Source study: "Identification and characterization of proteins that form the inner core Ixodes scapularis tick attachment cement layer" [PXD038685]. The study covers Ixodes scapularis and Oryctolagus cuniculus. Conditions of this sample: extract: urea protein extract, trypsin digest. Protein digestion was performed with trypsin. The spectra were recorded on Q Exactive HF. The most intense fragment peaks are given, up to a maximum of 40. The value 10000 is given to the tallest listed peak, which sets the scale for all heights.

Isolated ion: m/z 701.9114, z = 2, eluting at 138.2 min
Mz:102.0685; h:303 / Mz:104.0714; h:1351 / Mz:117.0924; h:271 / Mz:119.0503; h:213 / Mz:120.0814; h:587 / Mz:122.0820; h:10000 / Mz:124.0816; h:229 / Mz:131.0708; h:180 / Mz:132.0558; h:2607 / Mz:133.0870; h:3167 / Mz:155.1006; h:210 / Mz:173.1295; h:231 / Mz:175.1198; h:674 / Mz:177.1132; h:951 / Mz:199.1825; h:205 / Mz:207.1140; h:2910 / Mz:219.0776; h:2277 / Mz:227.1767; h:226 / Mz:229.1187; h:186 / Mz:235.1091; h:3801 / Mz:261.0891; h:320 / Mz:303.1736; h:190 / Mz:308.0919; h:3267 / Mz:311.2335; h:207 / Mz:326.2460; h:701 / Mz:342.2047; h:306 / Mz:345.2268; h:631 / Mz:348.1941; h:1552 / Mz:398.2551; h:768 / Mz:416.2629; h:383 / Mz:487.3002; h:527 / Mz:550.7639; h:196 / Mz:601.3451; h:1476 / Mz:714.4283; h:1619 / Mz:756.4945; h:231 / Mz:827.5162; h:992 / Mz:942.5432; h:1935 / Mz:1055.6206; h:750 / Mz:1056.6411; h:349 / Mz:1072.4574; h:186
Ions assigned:
175.1198	y(1)+
345.2268	y(3)+
416.2629	y(4)+
487.3002	y(5)+
601.3451	y(6)+
714.4283	y(7)+
827.5162	y(8)+
942.5432	y(9)+
1055.6206	y(10)+
235.1091	b(2)+
348.1941	b(3)+
398.2551	y(4)-H2O+
207.1140	a(2)+
342.2047	int LLD
120.0814	immonium F
Possible sequences:
#1 SFLLDLLNAAGLR, confident
Formula: C64H107N17O18
Error: +7.3 ppm
Bonds covered: 10 of 12
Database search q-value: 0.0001
Neutral mass: 1401.808 Da
Residues whose order the peaks leave open: S1-F2, G11-L12